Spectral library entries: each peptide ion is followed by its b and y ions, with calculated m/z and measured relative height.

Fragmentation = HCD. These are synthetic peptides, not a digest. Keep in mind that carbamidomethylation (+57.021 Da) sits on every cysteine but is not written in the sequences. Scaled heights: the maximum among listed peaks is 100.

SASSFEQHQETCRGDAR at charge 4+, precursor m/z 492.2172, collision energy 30
159.0764 32 b2
175.1190 6 y1
246.1084 3 b3
246.1561 26 y2
418.1956 3 y7++
453.2057 8 y11+++
496.2199 7 y12+++
545.2427 32 y13+++
546.7462 13 y9++
574.2534 28 y14+++
597.9166 15 b16+++
603.2640 100 y15+++
615.2756 14 y10++
626.9431 7 y16+++
679.3049 13 y11++
743.8262 8 y12++
817.3604 11 y13++

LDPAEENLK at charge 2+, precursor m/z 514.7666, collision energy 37
147.1128 68 y1
229.1183 27 b2
260.1969 17 y2
374.2398 18 y3
400.7111 100 y7++
458.2245 7 y8++
503.2824 14 y4
632.3250 49 y5
703.3621 85 y6
800.4149 46 y7

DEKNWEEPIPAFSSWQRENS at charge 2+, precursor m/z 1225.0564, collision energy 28
373.1718 15 b3
487.2147 32 b4
505.2365 17 y4
633.2951 11 y5
655.3066 5 b11++
673.2940 25 b5
802.3366 31 b6
819.3744 11 y6
906.4064 15 y7
931.3792 49 b7
993.4385 27 y8
1028.4320 4 b8
1050.9923 7 b17++
1103.0216 30 y18++
1115.5137 11 b18++
1140.5068 14 y9
1141.5160 62 b9
1167.5430 35 y19++
1172.5350 14 b19++
1211.5439 4 y10
1308.5967 100 y11
1309.6060 53 b11
1421.6808 3 y12
1518.7335 19 y13

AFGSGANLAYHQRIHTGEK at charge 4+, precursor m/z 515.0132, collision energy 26
147.1128 4 y1
219.1128 17 b2
276.1343 3 b3
333.1768 1 y3
434.2245 1 y4
484.7672 3 y8++
496.2565 2 b14+++
522.9427 1 y13+++
541.9428 1 b15+++
546.6218 3 y14+++
553.2967 5 y9++
565.6289 17 y15+++
571.2834 2 y5
594.6325 17 b17+++
594.6396 17 y16+++
613.6467 100 y17+++
634.8284 12 y10++
662.6696 7 y18+++
670.3469 26 y11++
726.8890 11 y12++
783.9104 19 y13++
789.3890 1 b9
819.4290 4 y14++
847.9397 13 y15++
891.4451 2 b17++
891.4557 2 y16++
919.9664 1 y17++